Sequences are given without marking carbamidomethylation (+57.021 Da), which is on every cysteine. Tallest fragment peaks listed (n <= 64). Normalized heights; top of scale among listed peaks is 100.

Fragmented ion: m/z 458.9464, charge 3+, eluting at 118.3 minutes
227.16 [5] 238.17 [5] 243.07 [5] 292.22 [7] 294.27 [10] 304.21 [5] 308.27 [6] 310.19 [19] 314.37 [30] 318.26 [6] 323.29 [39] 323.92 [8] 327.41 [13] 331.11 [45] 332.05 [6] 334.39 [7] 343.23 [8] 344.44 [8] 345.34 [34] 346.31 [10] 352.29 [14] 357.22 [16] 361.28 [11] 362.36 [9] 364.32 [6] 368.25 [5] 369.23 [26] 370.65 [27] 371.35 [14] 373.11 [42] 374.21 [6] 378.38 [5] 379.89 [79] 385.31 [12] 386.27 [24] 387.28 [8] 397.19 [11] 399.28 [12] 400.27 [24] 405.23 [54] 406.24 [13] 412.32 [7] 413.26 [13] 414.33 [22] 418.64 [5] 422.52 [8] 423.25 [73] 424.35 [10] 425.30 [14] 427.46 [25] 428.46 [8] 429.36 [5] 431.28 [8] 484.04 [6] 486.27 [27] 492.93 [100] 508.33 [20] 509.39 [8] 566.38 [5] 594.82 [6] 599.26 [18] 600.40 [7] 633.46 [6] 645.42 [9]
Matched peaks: y2 +LR(+6.02) (294.27), y4 +TL (508.33), y5 +H (645.42), y6^2+ +L (379.89), y8^2+ +LL (492.93), y9^2+ +F (566.38), b4-H2O (373.11), b5-H2O (486.27), b4-H2O isotope (374.21), y4 isotope (509.39)
Best candidate: EGGFLLLHTLLR(+6.02) [firm]
Molecular formula: C58[13C]6H105N17O16
Error: +3.4 ppm
Explained intensity: 28%
Residues whose order the peaks leave open: E1-G3, T9-L10, L11-R12

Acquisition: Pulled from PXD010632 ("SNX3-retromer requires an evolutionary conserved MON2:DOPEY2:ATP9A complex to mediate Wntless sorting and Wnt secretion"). Material from Homo sapiens was analysed. Sample details: strain: RPE-1; material: cell lysate; extract: GFP nanotrap immunoprecipitation; silac channels: GFP (light), GFP-SNX3 (medium), GFP-SNX12 (heavy). The proteins had been digested by trypsin. The mass spectrometer used was LTQ Orbitrap Velos, with CID as the fragmentation method. The fragment scans are low resolution (about ±0.5 m/z).